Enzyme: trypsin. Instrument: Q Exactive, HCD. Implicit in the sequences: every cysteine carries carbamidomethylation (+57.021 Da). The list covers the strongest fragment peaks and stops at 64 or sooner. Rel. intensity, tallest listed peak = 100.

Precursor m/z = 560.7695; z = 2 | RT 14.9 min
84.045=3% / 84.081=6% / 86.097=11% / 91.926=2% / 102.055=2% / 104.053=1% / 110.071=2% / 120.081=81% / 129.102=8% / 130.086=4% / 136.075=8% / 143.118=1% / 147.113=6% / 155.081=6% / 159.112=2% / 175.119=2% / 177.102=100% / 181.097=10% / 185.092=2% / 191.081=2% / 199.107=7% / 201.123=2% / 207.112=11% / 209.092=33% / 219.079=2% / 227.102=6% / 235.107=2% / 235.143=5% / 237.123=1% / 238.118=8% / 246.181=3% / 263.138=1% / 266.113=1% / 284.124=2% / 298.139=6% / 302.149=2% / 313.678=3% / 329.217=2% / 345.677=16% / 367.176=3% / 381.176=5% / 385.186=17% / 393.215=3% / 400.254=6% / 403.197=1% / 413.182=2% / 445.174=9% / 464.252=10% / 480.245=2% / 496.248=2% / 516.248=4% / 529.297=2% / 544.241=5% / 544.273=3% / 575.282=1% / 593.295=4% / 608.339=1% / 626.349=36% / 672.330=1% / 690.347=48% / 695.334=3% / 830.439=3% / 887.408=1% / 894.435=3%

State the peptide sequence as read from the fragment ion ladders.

Charge 2+ and m/z 560.7695 put the neutral mass of the precursor at 1119.524 Da.

The y series is read from the C-terminus and starts from water plus a proton (19.018):
y1 147.113: +128.095 = K
y2 246.181: +99.068 = V
y3 393.215: +147.034 = M(+15.99)
y4 464.252: +71.037 = A
y5 593.295: +129.043 = E
y6 690.347: +97.052 = P
y8 894.435: +204.088 = a gap consistent with F + G
Going from the last y ion to the whole peptide (MH+): 226.10 = a gap consistent with E + P

b fragments, read from the N-terminus, starting with one proton (1.007):
b2 227.102: +226.095 = a gap consistent with E + P
b3 284.124: +57.022 = G

Between the cleavages of b 284.124 and y 690.347, by the precursor mass: 147.07 = F

Reading, N- to C-terminus: <226.095>GFPEAM[+15.9949]VK (unresolved stretches are given as masses).

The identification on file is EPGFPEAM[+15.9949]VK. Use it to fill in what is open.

226.095 Da is EP, whose residues add up to 226.095.
Peptide mass: 1119.527 Da (calculated).

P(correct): 99%
Interpreted peaks: 147.113 (y1) | 246.181 (y2) | 393.215 (y3) | 464.252 (y4) | 593.295 (y5) | 690.347 (y6) | 345.677 (y6^2+) | 894.435 (y8) | 496.248 (y9^2+) | 227.102 (b2) | 284.124 (b3) | 129.102 (y1-H2O) | 130.086 (y1-NH3) | 329.217 (y3-CH4SO) | 400.254 (y4-CH4SO) | 529.297 (y5-CH4SO) | 575.282 (y5-H2O) | 626.349 (y6-CH4SO) | 313.678 (y6-CH4SO^2+) | 830.439 (y8-CH4SO) | 209.092 (b2-H2O) | 266.113 (b3-H2O) | 413.182 (b4-H2O) | 102.055 (a1) | 199.107 (a2) | 155.081 (int PG) | 219.079 (int AM[+15.9949]) | 298.139 (int PEA) | 302.149 (int PGF) | 445.174 (int PEAM[+15.9949]) | 544.241 (int PEAM[+15.9949]V) | 84.045 (imm(E-H2O)) | 84.081 (imm(K-NH3)) | 104.053 (imm(M)) | 120.081 (imm(F))